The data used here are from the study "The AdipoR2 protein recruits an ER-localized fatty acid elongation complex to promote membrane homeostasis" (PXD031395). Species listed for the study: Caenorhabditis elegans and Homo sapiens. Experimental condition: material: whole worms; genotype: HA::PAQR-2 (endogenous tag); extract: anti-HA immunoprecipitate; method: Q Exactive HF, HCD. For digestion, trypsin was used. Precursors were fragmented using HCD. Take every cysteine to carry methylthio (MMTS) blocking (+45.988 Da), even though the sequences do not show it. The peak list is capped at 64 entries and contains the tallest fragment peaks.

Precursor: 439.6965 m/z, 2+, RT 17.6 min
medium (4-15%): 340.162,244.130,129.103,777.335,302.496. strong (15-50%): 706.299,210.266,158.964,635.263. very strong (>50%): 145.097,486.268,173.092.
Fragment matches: 486.268: y5, 635.263: y6 +C, 706.299: y7 +A, 777.335: y8 +A, 173.092: b2 +TA, 244.130: b3 +A, 129.103: y1-H2O, 145.097: a2, 340.162: PGGQ internal
Leading candidate: TAACPGGQK (99%)
Calculated monoisotopic mass: 877.3786 Da | Neutral mass: 877.378 Da